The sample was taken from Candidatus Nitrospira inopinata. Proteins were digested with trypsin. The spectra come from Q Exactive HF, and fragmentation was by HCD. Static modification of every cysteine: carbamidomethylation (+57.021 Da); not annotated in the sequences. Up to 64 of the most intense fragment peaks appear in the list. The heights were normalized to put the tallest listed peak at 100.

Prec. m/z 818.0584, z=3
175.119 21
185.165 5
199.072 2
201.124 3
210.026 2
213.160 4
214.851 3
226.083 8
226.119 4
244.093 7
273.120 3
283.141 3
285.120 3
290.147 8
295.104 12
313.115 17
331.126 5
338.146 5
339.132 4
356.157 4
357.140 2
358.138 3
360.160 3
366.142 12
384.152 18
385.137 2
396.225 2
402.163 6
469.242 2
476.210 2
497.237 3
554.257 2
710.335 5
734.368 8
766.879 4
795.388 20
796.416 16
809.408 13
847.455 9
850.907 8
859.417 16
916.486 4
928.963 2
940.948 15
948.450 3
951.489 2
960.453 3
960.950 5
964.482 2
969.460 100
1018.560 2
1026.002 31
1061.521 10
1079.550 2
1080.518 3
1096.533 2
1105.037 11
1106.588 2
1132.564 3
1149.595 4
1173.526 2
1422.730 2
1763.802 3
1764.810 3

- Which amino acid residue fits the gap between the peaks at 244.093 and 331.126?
  That is a gap of 87.033, so it matches serine (S) (residue mass 87.032).

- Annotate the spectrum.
  969.460 y17++ | 1026.002 y18++ | 175.119 y1+ | 795.388 y14++ | 384.152 b4-H2O+ | 313.115 b3-H2O+ | 859.417 y15++ | 940.948 y16++ | 1105.037 y20++ | 1061.521 y19++ | 850.907 y15-NH3++ | 226.083 b2-H2O+ | 290.147 y2+ | 244.093 b2+ | 402.163 b4+ | 960.950 y17-NH3++ | 331.126 b3+ | 710.335 y12++ | 766.879 y13++ | 960.453 y17-H2O++ | 497.237 b5-H2O+ | 273.120 y2-NH3+ | 554.257 b6-H2O+ | 385.137 b4-NH3+ | 476.210 y4+ | 1096.533 y20-NH3++ | 1173.526 y10-NH3+

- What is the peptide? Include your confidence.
  ENSAIGYQGLTQAEWATRGEDR
P(correct): 99%

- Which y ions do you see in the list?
  y1, y2, y4, y12, y13, y14, y15, y16, y17, y18, y19 and y20.

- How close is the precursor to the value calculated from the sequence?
  That is an error of +4.8 ppm, since the calculated m/z is 818.0544.